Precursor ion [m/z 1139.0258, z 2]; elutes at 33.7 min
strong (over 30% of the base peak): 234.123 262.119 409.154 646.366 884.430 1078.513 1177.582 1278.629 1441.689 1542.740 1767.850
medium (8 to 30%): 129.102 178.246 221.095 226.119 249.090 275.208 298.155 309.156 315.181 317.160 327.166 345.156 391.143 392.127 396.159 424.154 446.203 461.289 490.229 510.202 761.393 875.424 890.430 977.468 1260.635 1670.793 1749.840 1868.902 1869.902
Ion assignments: {"275.208": "y2", "461.289": "y3", "646.366": "y5", "761.393": "y6", "890.430": "y7", "977.468": "y8", "1078.513": "y9", "1177.582": "y10", "1278.629": "y11", "1441.689": "y12", "1542.740": "y13", "1670.793": "y14", "1767.850": "y15", "884.430": "y15^2", "1868.902": "y16", "262.119": "b2", "409.154": "b3", "510.202": "b4", "129.102": "y1-18", "1749.840": "y15-18", "875.424": "y15-18^2", "345.156": "b3-64", "391.143": "b3-18", "392.127": "b3-17", "446.203": "b4-64", "234.123": "a2", "221.095": "int(M(ox)T-28)", "226.119": "int(PQ)", "249.090": "int(M(ox)T)", "309.156": "int(TPQ-18)", "315.181": "int(WK)", "327.166": "int(TPQ)", "396.159": "int(FM(ox)T)", "490.229": "int(PQTY)", "1869.902": "y16 13C"}
Likeliest peptide: NFM(ox)TPQTYTVTSEDGQWKK 99%
Modifications: oxidation on M3
Chemical formula: C100H149N25O34S
Calculated monoisotopic mass: 2276.0419 Da
Mass error: -2.2 ppm
Backbone bonds with an ion: 15 of 18
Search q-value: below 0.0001
Neutral mass: 2276.037 Da
Order not shown by the fragments: N1-F2, G15-Q16

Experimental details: Organism: Prevotella intermedia ATCC 25611 = DSM 20706. Sample details: strain: ATCC 25611. Enzyme: trypsin. Instrument of acquisition: Orbitrap Fusion Lumos.